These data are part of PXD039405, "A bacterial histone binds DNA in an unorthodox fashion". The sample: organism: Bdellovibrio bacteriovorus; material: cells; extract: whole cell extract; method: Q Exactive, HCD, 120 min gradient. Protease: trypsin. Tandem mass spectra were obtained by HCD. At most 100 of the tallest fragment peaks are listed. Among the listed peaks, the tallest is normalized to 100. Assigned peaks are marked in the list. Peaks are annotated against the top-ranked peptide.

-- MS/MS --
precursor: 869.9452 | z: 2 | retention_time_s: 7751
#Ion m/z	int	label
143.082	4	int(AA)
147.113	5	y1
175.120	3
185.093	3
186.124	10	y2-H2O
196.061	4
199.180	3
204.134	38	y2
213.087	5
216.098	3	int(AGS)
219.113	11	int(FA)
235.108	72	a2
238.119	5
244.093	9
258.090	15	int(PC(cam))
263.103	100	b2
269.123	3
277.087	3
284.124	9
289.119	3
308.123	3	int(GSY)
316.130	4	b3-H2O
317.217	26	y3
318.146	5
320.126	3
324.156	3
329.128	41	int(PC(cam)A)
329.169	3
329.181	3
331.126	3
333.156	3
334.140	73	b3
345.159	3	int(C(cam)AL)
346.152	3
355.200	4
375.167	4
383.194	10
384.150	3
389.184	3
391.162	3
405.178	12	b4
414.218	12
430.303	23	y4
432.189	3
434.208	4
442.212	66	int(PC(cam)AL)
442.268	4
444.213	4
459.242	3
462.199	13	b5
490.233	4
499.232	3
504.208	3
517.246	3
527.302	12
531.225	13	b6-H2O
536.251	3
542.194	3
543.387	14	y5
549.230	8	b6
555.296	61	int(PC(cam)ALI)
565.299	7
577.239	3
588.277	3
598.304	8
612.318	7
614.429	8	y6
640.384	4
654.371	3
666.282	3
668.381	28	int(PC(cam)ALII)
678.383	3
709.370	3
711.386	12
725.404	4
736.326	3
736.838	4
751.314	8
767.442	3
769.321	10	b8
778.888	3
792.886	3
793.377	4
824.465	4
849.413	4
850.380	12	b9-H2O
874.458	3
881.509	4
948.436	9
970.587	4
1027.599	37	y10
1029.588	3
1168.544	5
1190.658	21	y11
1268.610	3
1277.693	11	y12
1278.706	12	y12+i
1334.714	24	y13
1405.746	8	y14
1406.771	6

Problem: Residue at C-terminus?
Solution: Lysine [K].

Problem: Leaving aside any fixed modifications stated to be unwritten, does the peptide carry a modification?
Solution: Yes, it carries carbamidomethylation on C11.

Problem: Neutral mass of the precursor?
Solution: 1737.876 Da, which is the difference m/z − 1.00728 multiplied by 2.

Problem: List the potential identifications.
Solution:
1) DFAAGSYGVPC(cam)ALIIGK | very strong